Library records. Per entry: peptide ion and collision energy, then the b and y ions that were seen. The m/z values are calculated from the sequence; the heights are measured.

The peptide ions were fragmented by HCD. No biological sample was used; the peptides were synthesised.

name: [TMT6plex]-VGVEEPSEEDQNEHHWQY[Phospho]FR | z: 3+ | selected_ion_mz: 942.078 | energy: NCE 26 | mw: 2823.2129
175.119 [33] y1
322.187 [13] y2
329.239 [31] b1
485.328 [28] b3
508.711 [28] y6^2+
565.217 [32] y3
577.240 [100] y7^2+
614.371 [31] b4
641.761 [14] y8^2+
693.276 [28] y4
698.783 [26] y9^2+
743.414 [89] b5
762.812 [58] y10^2+
820.326 [32] y11^2+
879.355 [92] y5
884.847 [24] y12^2+
904.910 [98] b14^2+
973.440 [91] b15^2+
1016.414 [77] y6
1041.411 [67] y15^2+
1056.541 [22] b8
1066.480 [30] b16^2+
1105.932 [16] y16^2+
1130.509 [29] b17^2+
1153.473 [16] y7
1185.584 [15] b9
1248.498 [27] y19^2+
1252.024 [12] b18^2+
1300.611 [60] b10
1325.558 [34] b19^2+
1428.669 [11] b11
1671.755 [35] b13

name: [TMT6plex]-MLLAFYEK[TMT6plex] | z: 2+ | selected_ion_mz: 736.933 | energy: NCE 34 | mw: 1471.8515
361.211 [100] b1
376.276 [65] y1
474.295 [91] b2
505.318 [30] y2
587.379 [75] b3
658.416 [60] b4
668.382 [39] y3
805.484 [25] b5
815.450 [39] y4
886.487 [42] y5
968.548 [8] b6
999.571 [26] y6
1097.590 [10] b7
1112.655 [19] y7

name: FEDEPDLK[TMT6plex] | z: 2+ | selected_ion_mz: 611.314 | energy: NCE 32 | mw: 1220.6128
277.118 [26] b2
351.223 [26] y4^2+
376.276 [29] y1
392.145 [33] b3
489.360 [37] y2
521.188 [5] b4
604.387 [16] y3
701.440 [100] y4
830.482 [7] y5
945.509 [23] y6
1074.552 [1] y7

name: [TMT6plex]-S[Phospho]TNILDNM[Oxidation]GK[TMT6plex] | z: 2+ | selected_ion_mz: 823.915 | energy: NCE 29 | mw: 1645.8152
376.276 [46] y1
397.169 [64] b1
433.297 [70] y2
580.333 [12] y3
612.259 [27] b3
694.376 [100] y4
725.343 [40] b4
809.402 [45] y5
838.427 [33] b5
922.487 [41] y6
953.454 [68] b6
1035.571 [10] y7
1067.497 [7] b7
1149.614 [12] y8
1250.661 [21] y9

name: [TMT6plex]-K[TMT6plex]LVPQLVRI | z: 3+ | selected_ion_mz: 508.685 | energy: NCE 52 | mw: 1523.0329
132.102 [2] y1
288.203 [7] y2
294.218 [84] b1^2+
350.760 [77] b2^2+
387.271 [13] y3
400.294 [100] b3^2+
448.820 [5] b4^2+
500.355 [5] y4
512.850 [19] b5^2+
587.428 [18] b1
628.414 [7] y5
700.512 [7] b2
725.467 [16] y6
799.581 [6] b3
824.535 [7] y7
937.619 [2] y8

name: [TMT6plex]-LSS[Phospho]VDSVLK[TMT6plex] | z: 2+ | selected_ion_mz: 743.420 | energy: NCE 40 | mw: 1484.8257
343.254 [76] b1
376.276 [100] y1
430.286 [25] b2
489.360 [46] y2
588.428 [7] y3
675.460 [41] y4
790.487 [18] y5
889.556 [13] y6

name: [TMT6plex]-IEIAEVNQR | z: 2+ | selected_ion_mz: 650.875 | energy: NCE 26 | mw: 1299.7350
175.119 [37] y1
303.178 [7] y2
343.254 [55] b1
417.220 [7] y3
472.297 [53] b2
516.289 [63] y4
585.381 [30] b3
645.331 [13] y5
656.418 [33] b4
716.369 [36] y6
785.461 [100] b5
829.453 [42] y7
884.529 [45] b6
958.495 [83] y8
998.572 [29] b7
1126.631 [25] b8

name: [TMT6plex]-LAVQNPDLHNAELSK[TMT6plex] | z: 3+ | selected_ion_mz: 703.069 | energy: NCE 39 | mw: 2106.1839
343.254 [36] b1
376.276 [43] y1
414.291 [64] b2
463.308 [79] y2
513.360 [79] b3
514.290 [21] y7^2+
576.392 [57] y3
609.346 [14] b9^2+
641.418 [79] b4
666.367 [14] b10^2+
701.886 [7] b11^2+
705.434 [50] y4
755.461 [79] b5
776.472 [64] y5
890.514 [71] y6
967.541 [100] b7
1027.573 [14] y7
1080.625 [36] b8